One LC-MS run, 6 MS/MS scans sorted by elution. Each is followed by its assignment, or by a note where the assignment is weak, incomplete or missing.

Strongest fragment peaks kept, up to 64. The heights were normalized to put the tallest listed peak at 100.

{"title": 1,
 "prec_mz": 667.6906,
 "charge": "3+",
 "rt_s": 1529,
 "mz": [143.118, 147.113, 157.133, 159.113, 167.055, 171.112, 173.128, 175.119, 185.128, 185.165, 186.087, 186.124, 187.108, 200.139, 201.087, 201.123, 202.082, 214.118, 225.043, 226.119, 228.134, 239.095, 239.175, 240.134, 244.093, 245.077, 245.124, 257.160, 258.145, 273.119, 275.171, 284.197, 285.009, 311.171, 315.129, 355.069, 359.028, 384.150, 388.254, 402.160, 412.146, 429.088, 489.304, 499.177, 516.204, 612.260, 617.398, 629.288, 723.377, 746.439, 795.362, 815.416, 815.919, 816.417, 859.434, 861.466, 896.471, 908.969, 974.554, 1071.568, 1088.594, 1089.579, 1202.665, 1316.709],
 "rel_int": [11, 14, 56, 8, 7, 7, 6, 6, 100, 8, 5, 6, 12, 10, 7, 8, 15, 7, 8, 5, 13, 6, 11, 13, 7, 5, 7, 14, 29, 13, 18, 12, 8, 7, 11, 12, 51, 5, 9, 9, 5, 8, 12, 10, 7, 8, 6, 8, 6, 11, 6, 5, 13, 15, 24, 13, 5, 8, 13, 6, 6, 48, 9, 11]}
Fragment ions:
- 147.11: y1 +K
- 275.17: y2 +Q
- 388.25: y3 +I
- 489.30: y4 +T
- 617.40: y5 +K
- 746.44: y6 +E
- 861.47: y7 +D
- 974.55: y8 +L
- 1089.58: y9 +N[+0.9840]
- 1202.67: y10 +I
- 1316.71: y11 +N
- 723.38: y12++ +E
- 815.92: y15++ +GGA
- 859.43: y16++ +S
- 908.97: y17++ +V
- 185.13: b2 +LA
- 284.20: b3 +V
- 257.16: y2-H2O
- 258.15: y2-NH3
- 1071.57: y9-H2O
- 157.13: a2
- 143.12: int AV-CO
- 159.11: int VS-CO
- 171.11: int AV
- 186.09: int GGA
- 187.11: int VS
- 200.14: int NI-CO
- 201.09: int AE
- 202.08: int SGG
- 228.13: int NI
- 244.09: int EN
- 245.08: int DE
- 273.12: int SGGA
- 315.13: int AEN
- 816.42: y15++ 13C
Top hit: LAVSGGAENIN[+0.9840]LDEKTIQK 0.90; else LAVSGGAEN[+0.9840]INLDEKTIQK 0.10
The doubt is over which residue is modified.
Theoretical neutral mass: 2000.0426 Da | Protein: Membrane-associated protease 1 (RIL182_02786, C7GEF0) | Protein positions: 5-23

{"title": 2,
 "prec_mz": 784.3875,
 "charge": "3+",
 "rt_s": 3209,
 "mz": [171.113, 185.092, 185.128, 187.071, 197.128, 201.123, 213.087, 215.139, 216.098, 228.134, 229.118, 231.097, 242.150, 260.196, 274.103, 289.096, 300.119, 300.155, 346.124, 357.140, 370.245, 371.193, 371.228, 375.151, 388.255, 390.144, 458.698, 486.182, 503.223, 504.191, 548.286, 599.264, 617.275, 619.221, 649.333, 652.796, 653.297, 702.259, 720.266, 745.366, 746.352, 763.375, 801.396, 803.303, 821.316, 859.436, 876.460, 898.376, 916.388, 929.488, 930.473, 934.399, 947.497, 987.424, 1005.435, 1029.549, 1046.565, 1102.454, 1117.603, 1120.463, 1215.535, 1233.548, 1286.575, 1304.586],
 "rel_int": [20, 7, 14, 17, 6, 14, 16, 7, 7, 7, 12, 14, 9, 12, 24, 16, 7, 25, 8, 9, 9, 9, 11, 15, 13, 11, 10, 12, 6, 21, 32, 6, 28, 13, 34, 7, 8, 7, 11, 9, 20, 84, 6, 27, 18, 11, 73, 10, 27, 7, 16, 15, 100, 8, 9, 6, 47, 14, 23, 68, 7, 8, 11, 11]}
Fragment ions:
- 260.20: y2 +IK
- 388.26: y3 +Q
- 548.29: y4 +C[+57.0215]
- 649.33: y5 +T
- 763.38: y6 +N
- 876.46: y7 +L
- 947.50: y8 +A
- 1046.57: y9 +V
- 1117.60: y10 +A
- 274.10: b3 +SGE
- 375.15: b4 +T
- 504.19: b5 +E
- 619.22: b6 +D
- 720.27: b7 +T
- 821.32: b8 +T
- 934.40: b9 +I
- 1005.44: b10 +A
- 1120.46: b11 +D
- 1233.55: b12 +L
- 1304.59: b13 +A
- 370.25: y3-H2O
- 371.23: y3-NH3
- 745.37: y6-H2O
- 746.35: y6-NH3
- 859.44: y7-NH3
- 929.49: y8-H2O
- 930.47: y8-NH3
- 357.14: b4-H2O
- 486.18: b5-H2O
- 702.26: b7-H2O
- 803.30: b8-H2O
- 916.39: b9-H2O
- 987.42: b10-H2O
- 1102.45: b11-H2O
- 1215.54: b12-H2O
- 1286.58: b13-H2O
- 171.11: int AV
- 185.13: int IA
- 187.07: int GE
- 197.13: int TI-H2O
- 201.12: int DL-CO
- 213.09: int ET-H2O
- 215.14: int TI
- 216.10: int NT
- 228.13: int LN
- 229.12: int DL
- 231.10: int ET
- 242.15: int QI
- 289.10: int C[+57.0215]Q
- 300.16: int IAD
- 346.12: int TED
- 371.19: int ADLA
- 390.14: int TC[+57.0215]Q
Top hit: SGETEDTTIADLAVALNTC[+57.0215]QIK picked at isotope +1 0.99
Theoretical neutral mass: 2349.1370 Da

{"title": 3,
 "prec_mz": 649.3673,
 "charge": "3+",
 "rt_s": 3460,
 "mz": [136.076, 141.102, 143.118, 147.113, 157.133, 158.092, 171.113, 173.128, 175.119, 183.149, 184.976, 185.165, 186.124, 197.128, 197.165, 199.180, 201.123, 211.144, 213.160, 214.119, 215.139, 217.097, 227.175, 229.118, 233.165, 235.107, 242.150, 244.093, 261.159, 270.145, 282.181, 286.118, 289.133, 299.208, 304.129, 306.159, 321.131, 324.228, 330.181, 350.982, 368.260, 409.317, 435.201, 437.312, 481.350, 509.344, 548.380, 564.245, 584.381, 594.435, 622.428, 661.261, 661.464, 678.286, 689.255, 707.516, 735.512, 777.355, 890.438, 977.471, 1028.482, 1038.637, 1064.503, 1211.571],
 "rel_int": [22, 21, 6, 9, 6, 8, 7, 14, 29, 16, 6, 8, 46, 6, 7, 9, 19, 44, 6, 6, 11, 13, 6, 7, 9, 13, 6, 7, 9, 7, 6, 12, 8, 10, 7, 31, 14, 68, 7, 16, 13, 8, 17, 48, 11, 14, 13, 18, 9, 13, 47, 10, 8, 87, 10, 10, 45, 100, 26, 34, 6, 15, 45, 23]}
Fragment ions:
- 175.12: y1 +R
- 306.16: y2 +M
- 435.20: y3 +E
- 564.25: y4 +E
- 678.29: y5 +N
- 777.36: y6 +V
- 890.44: y7 +L
- 977.47: y8 +S
- 1064.50: y9 +S
- 1211.57: y10 +F
- 186.12: b1 +[+57.0215]-K
- 299.21: b2 +I
- 509.34: b4 +PL
- 622.43: b5 +I
- 735.51: b6 +I
- 368.26: b6++
- 158.09: y1-NH3
- 289.13: y2-NH3
- 661.26: y5-NH3
- 282.18: b2-NH3
- 141.10: b2-H2O++
- 1038.64: b9-H2O
- 481.35: a4
- 594.44: a5
- 707.52: a6
- 173.13: int SL-CO
- 183.15: int IP-CO
- 185.17: int LV-CO
- 199.18: int LI-CO
- 201.12: int SL
- 211.14: int IP
- 213.16: int LV
- 214.12: int VN
- 217.10: int FS-H2O
- 227.18: int LI
- 233.17: int IF-CO
- 235.11: int FS
- 244.09: int NE
- 261.16: int IF
- 324.23: int IPL
- 437.31: int IPLI
- 584.38: int PLIIF
Top hit: [+57.0215]-KIPLIIFSSLVNEEMR 0.65; else K[+57.0215]IPLIIFSSLVNEEMR 0.25
The doubt is over which residue is modified.
Protein: Stage 0 sporulation protein A homolog (cheV, C7G6V9) | Protein positions: 254-269

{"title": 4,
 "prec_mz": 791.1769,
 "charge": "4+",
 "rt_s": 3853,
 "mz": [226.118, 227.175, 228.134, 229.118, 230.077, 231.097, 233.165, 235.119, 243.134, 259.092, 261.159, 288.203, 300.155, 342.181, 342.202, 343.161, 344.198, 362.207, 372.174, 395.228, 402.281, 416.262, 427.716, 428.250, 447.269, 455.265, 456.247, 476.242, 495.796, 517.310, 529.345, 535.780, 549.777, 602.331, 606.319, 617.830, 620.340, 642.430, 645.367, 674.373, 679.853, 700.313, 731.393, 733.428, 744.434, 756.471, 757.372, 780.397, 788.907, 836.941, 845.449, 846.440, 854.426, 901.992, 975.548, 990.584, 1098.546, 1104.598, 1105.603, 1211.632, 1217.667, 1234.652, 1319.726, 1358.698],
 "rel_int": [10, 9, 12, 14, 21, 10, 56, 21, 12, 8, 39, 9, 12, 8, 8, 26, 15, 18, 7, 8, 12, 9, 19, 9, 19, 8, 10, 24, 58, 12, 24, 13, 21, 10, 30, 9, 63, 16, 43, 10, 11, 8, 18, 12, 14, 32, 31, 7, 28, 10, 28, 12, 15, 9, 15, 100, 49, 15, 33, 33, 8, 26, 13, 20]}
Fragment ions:
- 288.20: y2 +IR
- 529.35: y5 +GAI
- 642.43: y6 +L
- 756.47: y7 +N
- 447.27: y8++ +H
- 990.58: y9 +P
- 495.80: y9++
- 1105.60: y10 +D
- 1234.65: y11 +E
- 617.83: y11++
- 674.37: y12++ +I
- 731.39: y13++ +N
- 788.91: y14++ +D
- 845.45: y15++ +L
- 901.99: y16++ +I
- 757.37: b7
- 854.43: b8 +P
- 427.72: b8++
- 476.24: b9++ +P
- 1098.55: b10 +F
- 549.78: b10++
- 1211.63: b11 +L
- 606.32: b11++
- 1358.70: b12 +F
- 679.85: b12++
- 780.40: y14-NH3++
- 836.94: y15-NH3++
- 227.18: int IL
- 228.13: int NI
- 229.12: int LD
- 230.08: int DN
- 231.10: int EE-CO
- 233.17: int FL-CO
- 235.12: int PH
- 243.13: int IE
- 259.09: int EE
- 261.16: int FL
- 342.18: int PPF
- 342.20: int ILD
- 343.16: int LDN
- 455.27: int PPFL
- 456.25: int ILDN
- 602.33: int PPFLF
Top hit: LAEEKGEPPFLFILDNIEDPHNLGAIIR picked at isotope +1 0.99
Theoretical neutral mass: 3159.6605 Da | Protein: RNA methyltransferase, TrmH family, group 3 (RIL182_03100, C7GEZ2) | Protein positions: 90-117

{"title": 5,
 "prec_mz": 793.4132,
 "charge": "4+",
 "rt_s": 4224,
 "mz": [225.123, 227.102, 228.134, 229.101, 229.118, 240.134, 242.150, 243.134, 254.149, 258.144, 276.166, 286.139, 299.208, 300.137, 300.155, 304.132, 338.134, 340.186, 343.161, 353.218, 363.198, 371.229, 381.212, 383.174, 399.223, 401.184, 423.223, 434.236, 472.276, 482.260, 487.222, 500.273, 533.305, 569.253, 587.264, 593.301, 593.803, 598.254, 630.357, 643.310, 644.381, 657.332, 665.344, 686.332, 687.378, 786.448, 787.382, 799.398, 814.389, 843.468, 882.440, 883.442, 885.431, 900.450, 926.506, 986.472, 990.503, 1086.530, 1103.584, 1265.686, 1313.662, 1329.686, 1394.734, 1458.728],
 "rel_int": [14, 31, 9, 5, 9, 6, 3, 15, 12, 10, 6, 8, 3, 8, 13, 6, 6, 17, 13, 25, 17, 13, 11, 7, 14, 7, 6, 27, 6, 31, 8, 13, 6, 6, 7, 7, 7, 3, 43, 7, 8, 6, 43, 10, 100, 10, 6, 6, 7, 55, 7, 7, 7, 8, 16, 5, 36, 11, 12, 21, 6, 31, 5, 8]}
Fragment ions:
- 276.17: y2 +TR
- 363.20: y3 +S
- 434.24: y4 +A
- 533.31: y5 +V
- 630.36: y6 +P
- 687.38: y7 +G
- 786.45: y8 +V
- 843.47: y9 +G
- 990.50: y10 +M[+15.9949]
- 1103.58: y11 +I
- 1329.69: y13 +PE
- 665.34: y13++
- 1458.73: y14 +E
- 243.13: b2 +EL
- 300.16: b3 +G
- 399.22: b4 +V
- 500.27: b5 +T
- 799.40: b8 +PMA
- 900.45: b9 +T
- 1086.53: b10 +W
- 1313.66: b13 +VAG
- 926.51: y10-CH4SO
- 1265.69: y13-CH4SO
- 1394.73: y14-CH4SO
- 225.12: b2-H2O
- 381.21: b4-H2O
- 482.26: b5-H2O
- 882.44: b9-H2O
- 371.23: a4
- 472.28: a5
- 227.10: int EP
- 228.13: int VAG
- 229.10: int PM
- 229.12: int VE
- 240.13: int GVT-H2O
- 242.15: int GAL
- 254.15: int VGP
- 258.14: int GVT
- 286.14: int GVE
- 300.14: int PMA
- 304.13: int MAT
- 340.19: int PEI
- 343.16: int GGVE
- 353.22: int VGPV
- 401.18: int TPMA
- 487.22: int PEIM[+15.9949]
- 587.26: int PMATW
- 643.31: int PEIM[+15.9949]GV
- 686.33: int PMATWV
- 883.44: b9-H2O 13C
Top hit: ELGVTPMATWVAGALGGVEPEIM[+15.9949]GVGPVASTR picked at isotope +2 0.99
Theoretical neutral mass: 3167.5995 Da

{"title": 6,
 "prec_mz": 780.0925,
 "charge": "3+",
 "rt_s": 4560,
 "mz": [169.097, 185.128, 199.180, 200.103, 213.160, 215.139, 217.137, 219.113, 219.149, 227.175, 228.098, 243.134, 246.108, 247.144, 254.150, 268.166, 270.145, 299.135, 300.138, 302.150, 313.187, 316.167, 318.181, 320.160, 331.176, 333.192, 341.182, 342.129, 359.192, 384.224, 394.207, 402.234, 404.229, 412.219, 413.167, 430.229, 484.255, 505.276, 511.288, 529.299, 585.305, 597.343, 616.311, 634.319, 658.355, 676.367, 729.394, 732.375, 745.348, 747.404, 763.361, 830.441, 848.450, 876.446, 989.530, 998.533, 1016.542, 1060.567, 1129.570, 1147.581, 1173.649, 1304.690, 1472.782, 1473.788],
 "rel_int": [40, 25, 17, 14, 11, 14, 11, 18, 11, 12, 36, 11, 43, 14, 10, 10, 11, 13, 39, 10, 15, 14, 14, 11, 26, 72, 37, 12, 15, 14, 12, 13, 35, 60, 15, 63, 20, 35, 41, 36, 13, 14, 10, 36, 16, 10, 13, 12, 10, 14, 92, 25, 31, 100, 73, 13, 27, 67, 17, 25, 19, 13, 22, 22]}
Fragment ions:
- 333.19: y2 +WK
- 404.23: y3 +A
- 505.28: y4 +T
- 634.32: y5 +E
- 763.36: y6 +E
- 876.45: y7 +I
- 989.53: y8 +L
- 1060.57: y9 +A
- 1173.65: y10 +I
- 246.11: b3 +SGT
- 359.19: b4 +L
- 430.23: b5 +A
- 529.30: b6 +V
- 676.37: b7 +F
- 747.40: b8 +A
- 848.45: b9 +T
- 1016.54: b11 +PA
- 316.17: y2-NH3
- 616.31: y5-H2O
- 745.35: y6-H2O
- 228.10: b3-H2O
- 341.18: b4-H2O
- 412.22: b5-H2O
- 511.29: b6-H2O
- 658.36: b7-H2O
- 729.39: b8-H2O
- 830.44: b9-H2O
- 998.53: b11-H2O
- 402.23: a5
- 169.10: int PA
- 185.13: int LA
- 199.18: int LI-CO
- 215.14: int TL
- 219.11: int FA
- 219.15: int VF-CO
- 227.18: int LI
- 243.13: int IE
- 247.14: int VF
- 270.15: int ATP
- 302.15: int FAT-H2O
- 318.18: int AVF
- 320.16: int FAT
Top hit: SGTLAVFATPAM[+15.9949]IALIEETAWK picked at isotope +2 0.90
Theoretical neutral mass: 2335.2134 Da | Protein: Fluoroacetyl-CoA thioesterase (flK, C7GFP3) | Protein positions: 25-46

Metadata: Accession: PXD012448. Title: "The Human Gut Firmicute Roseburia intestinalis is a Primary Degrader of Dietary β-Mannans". The sample was obtained from Roseburia intestinalis L1-82. Experimental condition: strain: L1-82; genome: PRJNA30005; medium: YCFA with 0.5% glucose; time: mid-exponential phase. The digest was prepared with trypsin. Instrument = Q Exactive; fragmentation = HCD.